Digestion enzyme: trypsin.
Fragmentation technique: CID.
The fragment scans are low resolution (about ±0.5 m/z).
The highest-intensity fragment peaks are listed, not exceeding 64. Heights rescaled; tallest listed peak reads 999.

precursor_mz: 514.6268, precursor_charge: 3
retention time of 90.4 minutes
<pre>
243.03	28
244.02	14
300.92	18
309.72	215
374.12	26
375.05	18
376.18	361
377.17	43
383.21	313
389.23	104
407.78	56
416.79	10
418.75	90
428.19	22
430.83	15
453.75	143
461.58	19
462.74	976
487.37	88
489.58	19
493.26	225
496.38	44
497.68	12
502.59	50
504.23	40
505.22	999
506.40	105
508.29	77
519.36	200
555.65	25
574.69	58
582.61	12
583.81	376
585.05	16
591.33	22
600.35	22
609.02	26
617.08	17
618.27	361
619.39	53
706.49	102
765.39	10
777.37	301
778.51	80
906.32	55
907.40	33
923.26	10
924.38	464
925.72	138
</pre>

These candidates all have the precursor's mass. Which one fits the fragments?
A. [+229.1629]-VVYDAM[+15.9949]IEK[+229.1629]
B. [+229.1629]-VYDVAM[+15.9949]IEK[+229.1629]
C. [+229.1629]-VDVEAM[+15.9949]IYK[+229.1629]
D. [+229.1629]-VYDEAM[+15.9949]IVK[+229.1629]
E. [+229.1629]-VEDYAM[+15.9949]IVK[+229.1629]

Chosen: A ([+229.1629]-VVYDAM[+15.9949]IEK[+229.1629]).

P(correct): 99%
Marked peaks: 309.72 y3^2 | 374.12 y4-H2O^2 | 376.18 y1 | 377.17 y1+i | 383.21 y4^2 | 389.23 b5^2 | 418.75 y5^2 | 428.19 b2 | 453.75 b6-H2O^2 | 462.74 b6^2 | 505.22 y2 | 506.40 y2+i | 519.36 b7^2 | 574.69 b8-H2O^2 | 583.81 b8^2 | 591.33 b3 | 600.35 y3-H2O | 618.27 y3 | 619.39 y3+i | 706.49 b4 | 765.39 y4 | 777.37 b5 | 778.51 b5+i | 906.32 b6-H2O | 907.40 b6-H2O+i | 924.38 b6